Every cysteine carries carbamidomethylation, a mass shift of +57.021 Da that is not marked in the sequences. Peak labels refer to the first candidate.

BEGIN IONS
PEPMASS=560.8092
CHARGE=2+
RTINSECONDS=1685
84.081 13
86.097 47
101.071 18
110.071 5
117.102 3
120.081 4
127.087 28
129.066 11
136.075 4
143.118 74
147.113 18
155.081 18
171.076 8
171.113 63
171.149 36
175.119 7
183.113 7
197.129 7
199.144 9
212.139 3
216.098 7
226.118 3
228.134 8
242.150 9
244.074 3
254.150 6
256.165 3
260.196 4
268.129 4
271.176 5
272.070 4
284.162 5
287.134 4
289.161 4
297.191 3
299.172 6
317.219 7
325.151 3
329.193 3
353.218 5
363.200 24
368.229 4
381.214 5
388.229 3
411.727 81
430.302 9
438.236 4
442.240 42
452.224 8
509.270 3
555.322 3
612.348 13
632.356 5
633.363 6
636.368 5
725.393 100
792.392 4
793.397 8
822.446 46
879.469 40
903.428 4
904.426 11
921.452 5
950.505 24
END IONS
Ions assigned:
ion	m/z
y1+	175.119
y3+	329.193
y4+	442.240
y5+	555.322
y6+	612.348
y7+	725.393
y7++	363.200
y8+	822.446
y8++	411.727
y9+	879.469
y10+	950.505
b2+	171.113
b3+	242.150
b4+	299.172
b6+	509.270
a2+	143.118
a4+	271.176
int. AG-CO	101.071
int. GP-CO	127.087
int. AG	129.066
int. GP	155.081
int. P[+15.9949]G	171.076
int. AGP	226.118
int. GPP[+15.9949]	268.129
int. P[+15.9949]GI	284.162
int. GPP[+15.9949]G	325.151
int. PP[+15.9949]GI	381.214
immonium L/I	86.097
First choice: GLAGPP[+15.9949]GIP[+15.9949]GPR [probable]
PTMs: oxidation on P6 and oxidation on P9 | Share of listed intensity explained: 74% | Bond coverage: 9 of 11 | Protein match: Collagen type III alpha 1 chain (COL3A1, A0A8C0MYN9) | Taxon: Canis lupus | Measured neutral mass: 1119.604 Da

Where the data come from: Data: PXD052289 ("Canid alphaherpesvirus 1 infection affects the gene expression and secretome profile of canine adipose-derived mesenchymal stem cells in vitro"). Sample: Canis lupus familiaris. Sample details: material: secretome (conditioned medium) of adipose-derived mesenchymal stem cells; medium: DMEM low glucose. Enzyme used for proteolysis: trypsin. Instrument for these spectra: Q Exactive Plus.